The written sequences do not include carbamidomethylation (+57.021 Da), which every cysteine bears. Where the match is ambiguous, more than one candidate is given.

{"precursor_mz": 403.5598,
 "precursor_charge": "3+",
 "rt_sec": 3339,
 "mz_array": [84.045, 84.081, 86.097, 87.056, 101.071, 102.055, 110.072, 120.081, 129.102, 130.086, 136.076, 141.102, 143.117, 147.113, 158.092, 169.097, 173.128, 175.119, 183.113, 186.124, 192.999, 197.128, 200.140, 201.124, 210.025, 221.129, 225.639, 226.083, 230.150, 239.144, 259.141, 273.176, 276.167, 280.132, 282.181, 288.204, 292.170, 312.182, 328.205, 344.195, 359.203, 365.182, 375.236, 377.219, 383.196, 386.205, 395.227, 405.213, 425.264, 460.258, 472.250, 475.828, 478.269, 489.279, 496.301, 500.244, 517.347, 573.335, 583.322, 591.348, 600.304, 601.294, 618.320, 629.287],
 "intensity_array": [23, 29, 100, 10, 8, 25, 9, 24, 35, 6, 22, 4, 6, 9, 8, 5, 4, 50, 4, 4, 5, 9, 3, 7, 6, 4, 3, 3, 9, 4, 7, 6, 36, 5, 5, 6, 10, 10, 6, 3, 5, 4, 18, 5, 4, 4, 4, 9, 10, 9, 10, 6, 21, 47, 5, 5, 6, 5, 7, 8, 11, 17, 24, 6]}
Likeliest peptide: TKFTIENVTR
Chance of being right: 99%
Mods: none
Theoretical neutral mass: 1207.6561 Da
Backbone bonds with an ion: 8 of 9
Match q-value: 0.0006
Residues the ladder does not order: T1-K2
Peak assignments:
- y1, 175.119
- y2, 276.167
- y3, 375.236
- y4, 489.279
- y5, 618.320
- b2, 230.150
- b3, 377.219
- b4, 478.269
- b5, 591.348
- y1-NH3, 158.092
- y2-NH3, 259.141
- y4-NH3, 472.250
- y5-NH3, 601.294
- b4-H2O, 460.258
- b5-H2O, 573.335
- internal-VT-CO, 173.128
- internal-VT-H2O, 183.113
- internal-VT, 201.124
- immonium E-H2O, 84.045
- immonium K-NH3, 84.081
- immonium L/I, 86.097
- immonium N, 87.056
- immonium E, 102.055
- immonium F, 120.081

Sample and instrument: Biological source: Homo sapiens. Experimental condition: material: anti-Flag immunoprecipitate from whole-cell lysate; extract: Flag affinity pull-down, SDS-PAGE gel bands. The proteins underwent trypsin digestion. Which instrument and fragmentation? Q Exactive HF and HCD.